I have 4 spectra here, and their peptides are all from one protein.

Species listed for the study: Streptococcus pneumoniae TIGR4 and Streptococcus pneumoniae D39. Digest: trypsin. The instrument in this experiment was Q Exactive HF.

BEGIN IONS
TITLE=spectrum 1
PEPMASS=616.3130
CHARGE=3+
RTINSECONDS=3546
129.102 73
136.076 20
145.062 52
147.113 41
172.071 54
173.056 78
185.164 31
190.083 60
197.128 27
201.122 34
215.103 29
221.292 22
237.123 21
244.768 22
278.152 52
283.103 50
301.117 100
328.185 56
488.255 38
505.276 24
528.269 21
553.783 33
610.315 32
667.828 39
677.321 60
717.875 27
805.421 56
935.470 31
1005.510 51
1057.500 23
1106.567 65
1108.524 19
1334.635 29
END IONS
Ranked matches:
  DGQIVDITAEKGDQVMK [99%]
Ion assignments: 147.113 y1 +K, 278.152 y2 +M, 505.276 y4 +QV, 677.321 y6 +GD, 805.421 y7 +K, 1005.510 y9 +AE, 1106.567 y10 +T, 553.783 y10 2+, 610.315 y11 2+ +I, 1334.635 y12 +D, 667.828 y12 2+, 173.056 b2 +DG, 301.117 b3 +Q, 129.102 y1-H2O, 488.255 y4-NH3, 283.103 b3-H2O, 145.062 a2, 215.103 int. VD, 328.185 int. IVD

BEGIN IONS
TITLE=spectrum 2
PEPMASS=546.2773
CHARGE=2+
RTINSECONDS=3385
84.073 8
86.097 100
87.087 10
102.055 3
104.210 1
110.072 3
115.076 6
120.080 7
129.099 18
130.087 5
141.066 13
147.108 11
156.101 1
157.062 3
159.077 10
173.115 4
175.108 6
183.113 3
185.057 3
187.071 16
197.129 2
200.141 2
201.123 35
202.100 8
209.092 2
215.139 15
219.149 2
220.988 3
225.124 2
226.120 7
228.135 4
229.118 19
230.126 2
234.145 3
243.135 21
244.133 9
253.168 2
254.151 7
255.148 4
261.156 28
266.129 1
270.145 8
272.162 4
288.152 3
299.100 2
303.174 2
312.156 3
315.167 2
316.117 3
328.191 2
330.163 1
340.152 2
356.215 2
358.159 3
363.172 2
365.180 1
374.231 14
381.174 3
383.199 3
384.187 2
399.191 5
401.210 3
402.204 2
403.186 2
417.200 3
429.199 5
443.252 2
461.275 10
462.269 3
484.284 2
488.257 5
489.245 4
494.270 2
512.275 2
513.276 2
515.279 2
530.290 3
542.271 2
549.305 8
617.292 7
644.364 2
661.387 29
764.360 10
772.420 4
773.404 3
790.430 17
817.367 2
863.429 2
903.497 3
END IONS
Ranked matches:
  DLVFENAGAR [99%]
Ion assignments: 303.174 y3 +GAR, 488.257 y5 +NA, 617.292 y6 +E, 764.360 y7 +F, 863.429 y8 +V, 229.118 b2 +DL, 328.191 b3 +V, 201.123 a2, 86.097 Imm-L/I, 102.055 Imm-E, 120.080 Imm-F

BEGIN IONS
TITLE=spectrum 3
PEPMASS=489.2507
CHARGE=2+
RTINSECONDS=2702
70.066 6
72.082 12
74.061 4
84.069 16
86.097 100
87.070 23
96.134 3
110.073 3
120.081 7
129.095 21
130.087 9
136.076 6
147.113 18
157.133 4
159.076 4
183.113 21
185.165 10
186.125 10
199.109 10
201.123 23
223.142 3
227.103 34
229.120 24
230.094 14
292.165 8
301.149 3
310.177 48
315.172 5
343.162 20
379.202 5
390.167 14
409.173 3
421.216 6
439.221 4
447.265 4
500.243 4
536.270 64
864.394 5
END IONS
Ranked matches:
  LDNVPEYK [99%]
Ion assignments: 147.113 y1 +K, 310.177 y2 +Y, 439.221 y3 +E, 536.270 y4 +P, 864.394 y7 +DNV, 229.120 b2 +LD, 343.162 b3 +N, 130.087 y1-NH3, 292.165 y2-H2O, 421.216 y3-H2O, 201.123 a2, 315.172 a3, 199.109 int. PE-CO, 227.103 int. PE, 390.167 int. PEY, 70.066 Imm-P, 72.082 Imm-V, 86.097 Imm-L/I, 136.076 Imm-Y

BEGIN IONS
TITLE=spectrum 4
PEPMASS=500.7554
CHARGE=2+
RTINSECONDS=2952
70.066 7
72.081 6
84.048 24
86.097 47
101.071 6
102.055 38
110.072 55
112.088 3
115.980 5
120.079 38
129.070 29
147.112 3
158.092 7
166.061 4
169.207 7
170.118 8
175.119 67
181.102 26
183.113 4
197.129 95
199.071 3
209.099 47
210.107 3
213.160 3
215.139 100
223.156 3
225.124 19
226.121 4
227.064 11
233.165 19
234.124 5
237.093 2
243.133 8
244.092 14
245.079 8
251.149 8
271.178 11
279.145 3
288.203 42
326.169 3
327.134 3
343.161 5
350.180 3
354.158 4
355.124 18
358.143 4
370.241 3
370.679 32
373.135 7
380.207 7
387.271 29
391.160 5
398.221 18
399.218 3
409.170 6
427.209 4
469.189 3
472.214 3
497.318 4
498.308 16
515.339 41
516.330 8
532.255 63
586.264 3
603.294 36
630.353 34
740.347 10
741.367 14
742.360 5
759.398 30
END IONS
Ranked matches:
  FLHAPMER [90%]
Ion assignments: 175.119 y1 +R, 532.255 y4 +PME, 603.294 y5 +A, 740.347 y6 +H, 370.679 y6 2+, 398.221 b3 +FLH, 158.092 y1-NH3, 586.264 y5-NH3, 380.207 b3-H2O, 233.165 a2, 358.143 int. PME, 70.066 Imm-P, 86.097 Imm-L/I, 102.055 Imm-E, 110.072 Imm-H, 112.088 Imm-R-NH3, 120.079 Imm-F

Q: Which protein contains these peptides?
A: Aminopeptidase PepS (pepS, A0A0H2ZQA9, Streptococcus pneumoniae).

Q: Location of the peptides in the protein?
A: FLHAPMER (71-78), LDNVPEYK (79-86), DGQIVDITAEKGDQVMK (289-305), DLVFENAGAR (306-315).

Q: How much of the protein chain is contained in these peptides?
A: The protein has 413 residues and they cover 43 of them (10%).